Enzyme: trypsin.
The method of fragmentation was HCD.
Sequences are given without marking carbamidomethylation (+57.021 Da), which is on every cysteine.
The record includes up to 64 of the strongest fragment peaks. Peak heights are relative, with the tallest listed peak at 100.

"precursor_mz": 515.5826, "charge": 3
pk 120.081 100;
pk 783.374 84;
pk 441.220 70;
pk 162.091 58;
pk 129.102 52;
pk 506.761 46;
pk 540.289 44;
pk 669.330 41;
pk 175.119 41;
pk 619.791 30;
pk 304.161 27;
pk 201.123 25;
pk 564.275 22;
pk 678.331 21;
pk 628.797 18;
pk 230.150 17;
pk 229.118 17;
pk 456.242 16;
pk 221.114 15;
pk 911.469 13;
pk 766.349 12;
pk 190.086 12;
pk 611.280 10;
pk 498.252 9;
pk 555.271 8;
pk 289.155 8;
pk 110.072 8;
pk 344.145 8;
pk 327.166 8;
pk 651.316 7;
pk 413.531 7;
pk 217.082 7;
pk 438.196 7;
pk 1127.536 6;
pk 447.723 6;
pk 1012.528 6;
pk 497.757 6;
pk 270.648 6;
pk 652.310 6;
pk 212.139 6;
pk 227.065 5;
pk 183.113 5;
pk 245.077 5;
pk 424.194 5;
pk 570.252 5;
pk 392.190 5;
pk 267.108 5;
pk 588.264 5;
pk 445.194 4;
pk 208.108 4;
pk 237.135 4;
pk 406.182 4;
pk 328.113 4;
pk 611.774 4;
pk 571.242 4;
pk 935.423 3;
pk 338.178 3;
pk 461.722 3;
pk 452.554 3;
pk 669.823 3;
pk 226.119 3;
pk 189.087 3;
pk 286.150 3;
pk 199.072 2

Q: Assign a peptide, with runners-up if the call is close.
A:
1. [Acetyl]-FVEDTKNEVHER (secure)

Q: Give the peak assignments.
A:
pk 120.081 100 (Imm-F);
pk 783.374 84 (y6);
pk 441.220 70 (y3);
pk 162.091 58 (a1);
pk 129.102 52 (none);
pk 506.761 46 (y8^2+);
pk 540.289 44 (y4);
pk 669.330 41 (y5);
pk 175.119 41 (y1);
pk 619.791 30 (y10-H2O^2+);
pk 304.161 27 (y2);
pk 201.123 25 (int. VE-CO);
pk 564.275 22 (y9^2+);
pk 678.331 21 (y11^2+);
pk 628.797 18 (y10^2+);
pk 230.150 17 (int. TK);
pk 229.118 17 (int. VE);
pk 456.242 16 (y7^2+);
pk 221.114 15 (y3^2+);
pk 911.469 13 (y7);
pk 766.349 12 (y6-NH3);
pk 190.086 12 (b1);
pk 611.280 10 (none);
pk 498.252 9 (y8-NH3^2+);
pk 555.271 8 (y9-H2O^2+);
pk 289.155 8 (b2);
pk 110.072 8 (Imm-H);
pk 344.145 8 (int. VED);
pk 327.166 8 (none);
pk 651.316 7 (y5-H2O);
pk 413.531 7 (none);
pk 217.082 7 (int. DT);
pk 438.196 7 (none);
pk 1127.536 6 (y9);
pk 447.723 6 (y7-NH3^2+);
pk 1012.528 6 (none);
pk 497.757 6 (y8-H2O^2+);
pk 270.648 6 (y4^2+);
pk 652.310 6 (y5-NH3);
pk 212.139 6 (int. TK-H2O);
pk 227.065 5 (int. ED-H2O);
pk 183.113 5 (none);
pk 245.077 5 (int. ED);
pk 424.194 5 (y3-NH3);
pk 570.252 5 (none);
pk 392.190 5 (y6^2+);
pk 267.108 5 (int. HE);
pk 588.264 5 (none);
pk 445.194 4 (int. VEDT);
pk 208.108 4 (none);
pk 237.135 4 (int. VH);
pk 406.182 4 (none);
pk 328.113 4 (none);
pk 611.774 4 (none);
pk 571.242 4 (none);
pk 935.423 3 (none);
pk 338.178 3 (none);
pk 461.722 3 (none);
pk 452.554 3 (y11^3+);
pk 669.823 3 (y11-NH3^2+);
pk 226.119 3 (none);
pk 189.087 3 (int. DT-CO);
pk 286.150 3 (y2-H2O);
pk 199.072 2 (int. DT-H2O)